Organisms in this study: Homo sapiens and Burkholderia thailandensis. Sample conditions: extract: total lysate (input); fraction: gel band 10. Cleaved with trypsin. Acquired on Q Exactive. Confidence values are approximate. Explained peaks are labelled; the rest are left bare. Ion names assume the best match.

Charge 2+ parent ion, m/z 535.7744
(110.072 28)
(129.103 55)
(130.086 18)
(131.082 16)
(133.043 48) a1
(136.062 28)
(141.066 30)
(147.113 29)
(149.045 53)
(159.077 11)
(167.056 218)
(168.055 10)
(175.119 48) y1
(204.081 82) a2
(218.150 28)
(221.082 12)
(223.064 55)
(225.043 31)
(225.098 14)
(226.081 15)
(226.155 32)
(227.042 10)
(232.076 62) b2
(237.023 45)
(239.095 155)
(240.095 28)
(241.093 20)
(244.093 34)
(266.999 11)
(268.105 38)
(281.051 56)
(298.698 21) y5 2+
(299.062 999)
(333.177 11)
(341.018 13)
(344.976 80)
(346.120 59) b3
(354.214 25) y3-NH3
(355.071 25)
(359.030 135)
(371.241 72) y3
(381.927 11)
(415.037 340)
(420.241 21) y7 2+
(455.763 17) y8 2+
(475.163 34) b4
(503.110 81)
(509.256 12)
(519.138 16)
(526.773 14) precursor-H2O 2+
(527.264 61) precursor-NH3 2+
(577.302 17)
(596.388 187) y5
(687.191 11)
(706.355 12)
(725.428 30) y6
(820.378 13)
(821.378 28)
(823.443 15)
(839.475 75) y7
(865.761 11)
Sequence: C(+57.02)ANEPKPVR
Conf.: very high, 99%
Molecular formula: C44H75N15O14S
Precursor mass error: +0.4 ppm
Intensity explained: 23%
Backbone bonds with an ion: 6 of 8
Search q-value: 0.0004
Source protein: C-type lysozyme inhibitor domain-containing protein (BTH_I0980, Q2SZW5)
Position in protein: 43-51